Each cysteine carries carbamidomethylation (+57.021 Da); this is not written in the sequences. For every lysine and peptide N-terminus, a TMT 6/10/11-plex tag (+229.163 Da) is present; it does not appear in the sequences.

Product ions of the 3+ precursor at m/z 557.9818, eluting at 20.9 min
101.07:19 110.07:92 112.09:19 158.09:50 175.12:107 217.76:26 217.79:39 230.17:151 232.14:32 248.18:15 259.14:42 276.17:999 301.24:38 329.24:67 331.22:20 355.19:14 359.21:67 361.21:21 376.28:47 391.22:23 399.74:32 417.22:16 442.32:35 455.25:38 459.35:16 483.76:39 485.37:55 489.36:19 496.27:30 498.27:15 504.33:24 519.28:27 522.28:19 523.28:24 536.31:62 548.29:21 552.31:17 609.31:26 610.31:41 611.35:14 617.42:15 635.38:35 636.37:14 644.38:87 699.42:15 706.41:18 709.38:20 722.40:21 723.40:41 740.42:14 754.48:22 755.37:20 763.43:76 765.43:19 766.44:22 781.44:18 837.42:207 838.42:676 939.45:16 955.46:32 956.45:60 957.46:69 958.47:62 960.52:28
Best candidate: SVIDHQGAVCK (highly likely, 90%)
Modifications: only the fixed ones; Calculated mass: 1670.9180 Da; Precursor error: +3.3 ppm; Matched intensity: 18%; Cleavages seen: 7 of 10; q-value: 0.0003; From protein: DNA polymerase delta catalytic subunit (Pold1, O54747); Location: 1013-1023; Precursor neutral mass: 1670.924 Da; Order not shown by the fragments: S1-D4
Peaks accounted for: 101.07 [Q immonium] | 110.07 [H immonium] | 230.17 [whole tag] | 376.28 [y1] | 391.22 [b5++] | 455.25 [b6++] | 483.76 [b7++] | 519.28 [b8++] | 536.31 [y2] | 552.31 [parent-NH3+++] | 635.38 [y3] | 644.38 [b4] | 706.41 [y4] | 763.43 [y5] | 781.44 [b5]

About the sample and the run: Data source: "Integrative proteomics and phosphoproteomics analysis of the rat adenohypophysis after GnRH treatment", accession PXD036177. Species sampled: Rattus norvegicus. The sample: material: adenohypophysis; multiplexed conditions: negative control and GnRH (gonadorelin) treated. Peptides were generated by digestion with trypsin. The peptide ions were fragmented by HCD; the mass spectrometer was Q Exactive HF.